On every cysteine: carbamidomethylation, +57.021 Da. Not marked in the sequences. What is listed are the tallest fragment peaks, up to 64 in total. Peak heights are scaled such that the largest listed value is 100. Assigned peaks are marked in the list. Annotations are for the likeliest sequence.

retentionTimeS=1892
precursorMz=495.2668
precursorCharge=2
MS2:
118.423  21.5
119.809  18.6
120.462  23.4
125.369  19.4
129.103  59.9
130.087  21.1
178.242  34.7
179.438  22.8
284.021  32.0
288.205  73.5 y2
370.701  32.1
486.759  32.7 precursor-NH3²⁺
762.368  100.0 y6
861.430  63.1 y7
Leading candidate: KVETEDLR
How sure: strong, 90%
Could also be: none found
Formula: C41H72N12O16
Precursor error: +0.1 ppm
Explained intensity: 49%
Backbone bonds with an ion: 3 of 7
Protein match: Probable histone chaperone asf-1 (unc-85, Q19326)
Protein's organism: Caenorhabditis elegans
Neutral mass: 988.519 Da

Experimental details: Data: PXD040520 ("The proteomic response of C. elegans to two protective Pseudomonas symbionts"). The sample comes from Caenorhabditis elegans. About 1,500 worms per replicate were lysed with SDS/guanidinium buffer, sonicated with glass beads, reduced, alkylated and digested by SP3. Label-free DDA HCD nanoLC-MS/MS used a 2 h gradient on a 50 cm C18 column with an Orbitrap Fusion Lumos. The sample: material: whole body; genotype: wild type; treatment: Pseudomonas lurida MYb11; time: 12 h post L4 (young adult); medium: peptone-free medium plates. The proteins underwent trypsin digestion. Spectra from Orbitrap Fusion Lumos, fragmentation method HCD.